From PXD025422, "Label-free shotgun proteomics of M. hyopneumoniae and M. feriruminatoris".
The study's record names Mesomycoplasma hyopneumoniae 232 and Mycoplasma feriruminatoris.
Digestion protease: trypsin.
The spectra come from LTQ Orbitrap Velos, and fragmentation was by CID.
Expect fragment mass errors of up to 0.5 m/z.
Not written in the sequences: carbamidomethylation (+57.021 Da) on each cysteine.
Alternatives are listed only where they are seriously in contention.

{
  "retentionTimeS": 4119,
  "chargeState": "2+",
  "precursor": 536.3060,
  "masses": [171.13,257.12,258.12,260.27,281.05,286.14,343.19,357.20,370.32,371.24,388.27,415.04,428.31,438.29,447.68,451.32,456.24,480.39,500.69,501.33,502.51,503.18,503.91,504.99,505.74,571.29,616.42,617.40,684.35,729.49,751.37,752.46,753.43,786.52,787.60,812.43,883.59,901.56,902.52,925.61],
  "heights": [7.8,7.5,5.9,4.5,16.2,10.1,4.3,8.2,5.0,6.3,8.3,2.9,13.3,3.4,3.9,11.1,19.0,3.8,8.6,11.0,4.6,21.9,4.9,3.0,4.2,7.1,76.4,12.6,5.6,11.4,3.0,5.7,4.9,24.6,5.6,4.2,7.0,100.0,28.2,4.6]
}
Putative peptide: AVDGIDIQLK (prob. 99%)
Modified residues: none
Formula: C47H82N12O16
Calculated mass: 1070.5972 Da
Share of listed intensity explained: 81%
Bonds covered: 9 of 9
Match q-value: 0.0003
Protein: Oligopeptide transport system permease protein (oppF, Q600F7)
Protein positions: 23-32
Protein's organism: Mesomycoplasma hyopneumoniae
Neutral mass: 1070.597 Da
Peaks accounted for: y2 = 260.27; y3 = 388.27; y4 = 501.33; y5 = 616.42; y6 = 729.49; y7 = 786.52; y8 = 901.56; y8++ = 451.32; y9++ = 500.69; b2 = 171.13; b3 = 286.14; b4 = 343.19; b5 = 456.24; b6 = 571.29; b7 = 684.35; b8 = 812.43; b9 = 925.61; y3-H2O = 370.32; y3-NH3 = 371.24; y8-H2O = 883.59; b5-H2O = 438.29; a5 = 428.31; y4 isotope = 502.51; y5 isotope = 617.40; y7 isotope = 787.60; y8 isotope = 902.52